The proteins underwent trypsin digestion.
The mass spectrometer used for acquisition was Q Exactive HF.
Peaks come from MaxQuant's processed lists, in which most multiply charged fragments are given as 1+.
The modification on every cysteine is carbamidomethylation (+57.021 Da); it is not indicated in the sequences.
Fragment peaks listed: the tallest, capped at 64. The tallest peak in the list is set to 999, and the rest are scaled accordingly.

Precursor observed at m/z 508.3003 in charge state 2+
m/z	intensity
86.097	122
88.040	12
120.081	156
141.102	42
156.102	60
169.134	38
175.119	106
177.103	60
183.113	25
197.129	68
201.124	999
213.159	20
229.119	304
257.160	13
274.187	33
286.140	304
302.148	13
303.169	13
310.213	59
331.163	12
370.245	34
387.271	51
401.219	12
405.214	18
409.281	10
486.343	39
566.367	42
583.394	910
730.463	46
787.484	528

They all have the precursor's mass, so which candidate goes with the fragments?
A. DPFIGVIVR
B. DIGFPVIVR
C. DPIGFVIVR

B, sequence DIGFPVIVR.

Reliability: 99%
Peak identities: 175.12 (y1), 274.19 (y2), 387.27 (y3), 486.34 (y4), 583.39 (y5), 730.46 (y6), 787.48 (y7), 229.12 (b2), 286.14 (b3), 257.16 (y2-NH3), 370.25 (y3-NH3), 566.37 (y5-NH3), 88.04 (a1), 201.12 (a2), 169.13 (int(PV-CO)), 197.13 (int(PV)), 213.16 (int(VI)), 302.15 (int(GFP)), 310.21 (int(PVI)), 401.22 (int(GFPV)), 409.28 (int(PVIV)), 86.10 (immonium L/I), 120.08 (immonium F)